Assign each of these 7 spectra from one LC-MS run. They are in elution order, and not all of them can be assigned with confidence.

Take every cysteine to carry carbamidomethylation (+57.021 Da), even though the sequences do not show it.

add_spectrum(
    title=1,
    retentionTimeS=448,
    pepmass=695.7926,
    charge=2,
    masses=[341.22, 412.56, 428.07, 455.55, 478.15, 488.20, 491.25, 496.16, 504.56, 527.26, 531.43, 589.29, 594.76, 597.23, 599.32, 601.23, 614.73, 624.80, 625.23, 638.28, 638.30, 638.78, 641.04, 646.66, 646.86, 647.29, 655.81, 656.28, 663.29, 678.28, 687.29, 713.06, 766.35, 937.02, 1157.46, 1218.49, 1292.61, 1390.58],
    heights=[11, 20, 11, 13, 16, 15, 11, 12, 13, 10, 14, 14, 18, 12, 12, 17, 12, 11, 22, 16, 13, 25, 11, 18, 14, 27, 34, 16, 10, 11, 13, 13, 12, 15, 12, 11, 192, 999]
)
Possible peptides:
#1 DSRVS(+79.97)TSSQESK (prob. 0.55)
#2 DS(+79.97)RVSTSSQESK (prob. 0.30)
#3 none of these (prob. 0.15)
Interpreted peaks, taking the likeliest candidate: 491.25 (y4+), 527.26 (b5-H3PO4+), 589.29 (y11-H3PO4++), 594.76 (y10++), 625.23 (b5+), 638.28 (y11++), 638.78 (y11++ M+1), 647.29 (y6-H2O+), 687.29 (precursor-NH3++), 766.35 (y7+), 1157.46 (b10+), 1390.58 (precursor+)

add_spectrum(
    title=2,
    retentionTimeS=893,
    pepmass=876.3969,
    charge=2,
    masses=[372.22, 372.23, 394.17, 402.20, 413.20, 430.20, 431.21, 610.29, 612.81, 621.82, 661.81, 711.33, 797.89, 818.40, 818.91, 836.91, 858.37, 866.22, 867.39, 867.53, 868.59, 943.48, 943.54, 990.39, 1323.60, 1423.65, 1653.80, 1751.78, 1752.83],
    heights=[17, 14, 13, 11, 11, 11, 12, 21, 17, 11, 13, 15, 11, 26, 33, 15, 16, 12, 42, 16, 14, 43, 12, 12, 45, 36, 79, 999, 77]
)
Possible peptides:
#1 SPGSTPTT(+79.97)PTSSQAPQK (prob. 0.65)
#2 SPGSTPT(+79.97)TPTSSQAPQK (prob. 0.25)
Interpreted peaks, taking the likeliest candidate: 372.22 (y3+), 430.20 (b5+), 610.29 (b7-H2O+), 612.81 (y12-H3PO4++), 661.81 (y12++), 711.33 (b8-H3PO4+), 867.39 (precursor-H2O++), 943.48 (y9+), 1423.65 (y13+), 1751.78 (precursor+)

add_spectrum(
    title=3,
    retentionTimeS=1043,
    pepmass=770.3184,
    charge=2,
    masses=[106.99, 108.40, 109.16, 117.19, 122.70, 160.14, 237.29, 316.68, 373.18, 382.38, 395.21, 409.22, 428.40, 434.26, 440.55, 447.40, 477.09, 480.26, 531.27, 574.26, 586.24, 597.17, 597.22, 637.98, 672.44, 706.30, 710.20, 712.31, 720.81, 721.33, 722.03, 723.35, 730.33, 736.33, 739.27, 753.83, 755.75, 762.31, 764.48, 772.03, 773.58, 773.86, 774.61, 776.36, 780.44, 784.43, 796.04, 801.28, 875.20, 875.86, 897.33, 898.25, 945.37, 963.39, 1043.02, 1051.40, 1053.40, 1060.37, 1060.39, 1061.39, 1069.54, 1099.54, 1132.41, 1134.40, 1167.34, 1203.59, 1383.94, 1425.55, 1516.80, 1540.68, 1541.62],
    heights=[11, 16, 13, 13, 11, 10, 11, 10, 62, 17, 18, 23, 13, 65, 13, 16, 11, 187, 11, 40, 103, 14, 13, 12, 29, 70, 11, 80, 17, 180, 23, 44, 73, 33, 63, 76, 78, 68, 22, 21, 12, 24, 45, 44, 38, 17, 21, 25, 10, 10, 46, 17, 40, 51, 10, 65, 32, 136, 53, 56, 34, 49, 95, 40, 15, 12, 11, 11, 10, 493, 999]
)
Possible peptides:
#1 RSENSY(+79.97)QDAFSR (prob. 0.98)
Chemical formula: C60H91N20O26P
Theoretical neutral mass: 1538.6151 Da
Order taken from the database: R1-E3, Q7-D8, F10-R12
Interpreted peaks: 373.18 (b3+), 409.22 (y3+), 480.26 (y4+), 574.26 (b5+), 706.30 (y6-NH3+), 721.33 (precursor-H3PO4++), 723.35 (y6+), 1053.40 (y8+), 1060.37 (b8+)

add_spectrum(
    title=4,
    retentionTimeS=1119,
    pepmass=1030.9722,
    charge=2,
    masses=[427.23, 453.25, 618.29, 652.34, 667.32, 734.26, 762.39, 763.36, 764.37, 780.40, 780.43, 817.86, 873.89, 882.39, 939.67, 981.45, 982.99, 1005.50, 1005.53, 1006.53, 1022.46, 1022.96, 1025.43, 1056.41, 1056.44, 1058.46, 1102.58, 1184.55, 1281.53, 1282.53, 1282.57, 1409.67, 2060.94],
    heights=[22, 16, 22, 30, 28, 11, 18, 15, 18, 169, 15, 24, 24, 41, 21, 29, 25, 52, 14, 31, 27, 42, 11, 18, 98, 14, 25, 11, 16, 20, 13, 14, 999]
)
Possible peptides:
#1 IGQQPQQPGAPPQQDY(+79.97)TK (prob. 0.60)
#2 IGQQPQQPGAPPQQDYT(+79.97)K (prob. 0.30)
Interpreted peaks, taking the likeliest candidate: 427.23 (b4+), 652.34 (b6+), 734.26 (y5+), 762.39 (b7-H2O+), 763.36 (b7-NH3+), 780.40 (b7+), 817.86 (y14++), 1005.50 (b10+), 1022.46 (precursor-NH3++), 1022.96 (precursor-NH3++ M+1), 1056.44 (y8+), 1102.58 (b11+), 1281.53 (y11+), 1282.53 (y11+ M+1), 2060.94 (precursor+)

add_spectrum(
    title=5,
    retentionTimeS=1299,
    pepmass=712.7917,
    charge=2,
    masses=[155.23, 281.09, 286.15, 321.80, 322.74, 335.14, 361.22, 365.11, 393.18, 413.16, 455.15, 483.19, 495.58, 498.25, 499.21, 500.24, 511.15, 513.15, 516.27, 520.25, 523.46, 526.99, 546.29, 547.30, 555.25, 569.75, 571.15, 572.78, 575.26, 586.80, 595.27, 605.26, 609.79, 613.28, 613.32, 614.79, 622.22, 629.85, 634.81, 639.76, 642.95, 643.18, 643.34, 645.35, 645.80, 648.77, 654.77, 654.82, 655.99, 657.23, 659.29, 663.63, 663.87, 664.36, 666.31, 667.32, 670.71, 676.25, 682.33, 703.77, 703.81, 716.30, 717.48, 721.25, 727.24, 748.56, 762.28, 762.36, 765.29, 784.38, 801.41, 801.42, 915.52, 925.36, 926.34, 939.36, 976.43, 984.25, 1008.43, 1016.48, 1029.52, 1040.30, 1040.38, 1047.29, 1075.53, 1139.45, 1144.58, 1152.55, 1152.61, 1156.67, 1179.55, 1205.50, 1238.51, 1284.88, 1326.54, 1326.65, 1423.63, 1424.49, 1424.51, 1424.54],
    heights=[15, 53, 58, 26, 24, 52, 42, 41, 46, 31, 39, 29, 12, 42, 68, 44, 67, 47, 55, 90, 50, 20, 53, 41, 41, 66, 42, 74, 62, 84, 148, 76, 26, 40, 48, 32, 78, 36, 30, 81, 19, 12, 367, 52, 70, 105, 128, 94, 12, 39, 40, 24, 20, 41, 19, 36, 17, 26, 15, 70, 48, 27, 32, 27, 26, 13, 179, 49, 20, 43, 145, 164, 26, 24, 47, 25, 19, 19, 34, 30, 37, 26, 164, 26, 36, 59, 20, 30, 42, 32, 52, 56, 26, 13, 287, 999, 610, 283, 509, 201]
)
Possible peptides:
#1 GEVVDYSEQY(+79.97)R (prob. 0.85)
#2 none of these (prob. 0.15)
Chemical formula: C58H86N15O25P
Theoretical neutral mass: 1423.5657 Da
Order taken from the database: G1-E2, S7-R11
Interpreted peaks: 286.15 (b3+), 500.24 (b5+), 657.23 (y4-H2O+), 762.28 (y5+), 925.36 (y6+), 1040.38 (y7+), 1139.45 (y8+), 1238.51 (y9+)

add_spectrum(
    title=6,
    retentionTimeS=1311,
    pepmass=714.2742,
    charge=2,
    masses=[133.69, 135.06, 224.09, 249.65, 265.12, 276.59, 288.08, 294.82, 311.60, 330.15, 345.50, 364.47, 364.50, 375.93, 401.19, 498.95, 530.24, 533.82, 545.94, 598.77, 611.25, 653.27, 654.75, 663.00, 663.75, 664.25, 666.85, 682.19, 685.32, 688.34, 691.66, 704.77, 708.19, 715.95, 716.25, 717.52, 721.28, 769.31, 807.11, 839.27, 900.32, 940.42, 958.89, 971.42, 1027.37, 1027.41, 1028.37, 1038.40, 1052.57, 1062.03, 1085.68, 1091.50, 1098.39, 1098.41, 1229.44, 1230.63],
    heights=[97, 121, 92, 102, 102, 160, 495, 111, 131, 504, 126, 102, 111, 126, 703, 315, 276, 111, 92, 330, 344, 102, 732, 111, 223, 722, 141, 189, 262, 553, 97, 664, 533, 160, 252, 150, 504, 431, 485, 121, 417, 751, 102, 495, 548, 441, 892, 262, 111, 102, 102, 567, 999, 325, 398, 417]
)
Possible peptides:
#1 TPMAEEYSEY(+79.97)K (prob. 0.75)
#2 TPMAEEY(+79.97)SEYK (prob. 0.25)
Interpreted peaks, taking the likeliest candidate: 330.15 (b3+), 401.19 (b4+), 530.24 (b5+), 654.75 (y10-H2O++), 663.75 (y10++), 721.28 (int(PMAEEY)), 1027.37 (y7+), 1038.40 (b9+), 1098.41 (y8+), 1229.44 (y9+)

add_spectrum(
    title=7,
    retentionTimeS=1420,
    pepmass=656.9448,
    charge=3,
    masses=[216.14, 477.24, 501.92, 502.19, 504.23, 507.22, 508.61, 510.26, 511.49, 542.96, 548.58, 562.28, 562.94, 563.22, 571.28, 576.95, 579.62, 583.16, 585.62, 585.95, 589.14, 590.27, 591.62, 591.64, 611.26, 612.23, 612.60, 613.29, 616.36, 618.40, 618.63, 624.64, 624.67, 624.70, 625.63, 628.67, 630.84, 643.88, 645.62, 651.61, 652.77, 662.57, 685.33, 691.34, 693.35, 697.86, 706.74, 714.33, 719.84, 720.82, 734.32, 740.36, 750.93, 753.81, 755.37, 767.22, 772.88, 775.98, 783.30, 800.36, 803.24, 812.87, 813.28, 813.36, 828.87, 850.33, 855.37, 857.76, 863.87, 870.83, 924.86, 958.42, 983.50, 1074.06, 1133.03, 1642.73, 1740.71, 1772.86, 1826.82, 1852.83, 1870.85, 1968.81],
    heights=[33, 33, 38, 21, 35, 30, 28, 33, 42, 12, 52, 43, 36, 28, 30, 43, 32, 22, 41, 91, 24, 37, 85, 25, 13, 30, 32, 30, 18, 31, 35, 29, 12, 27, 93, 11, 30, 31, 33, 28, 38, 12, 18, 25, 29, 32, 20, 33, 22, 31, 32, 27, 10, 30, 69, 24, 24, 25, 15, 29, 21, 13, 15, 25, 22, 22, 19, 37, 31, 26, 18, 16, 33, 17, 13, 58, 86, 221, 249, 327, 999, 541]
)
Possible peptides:
#1 DLDTS(+79.97)DRKEDVLS(+79.97)TSK (prob. 0.20)
#2 DLDTS(+79.97)DRKEDVLSTS(+79.97)K (prob. 0.20)
#3 DLDT(+79.97)SDRKEDVLS(+79.97)TSK (prob. 0.20)
#4 DLDT(+79.97)SDRKEDVLSTS(+79.97)K (prob. 0.20)
#5 none of these (prob. 0.20)
Interpreted peaks, taking the likeliest candidate: 502.19 (y4+), 613.29 (y10-NH3++), 616.36 (y6-H3PO4+), 685.33 (b12-H3PO4++), 714.33 (y6+), 734.32 (b12++), 753.81 (y12-H2O++), 813.36 (y13++), 958.42 (y8+), 1642.73 (y14-H3PO4+), 1740.71 (y14+)

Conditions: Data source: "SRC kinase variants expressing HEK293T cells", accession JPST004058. Derived from Homo sapiens. Conditions of this sample: strain: HEK293T; material: cell lysate; extract: TiO2 phosphopeptide enrichment. Cleaved with trypsin.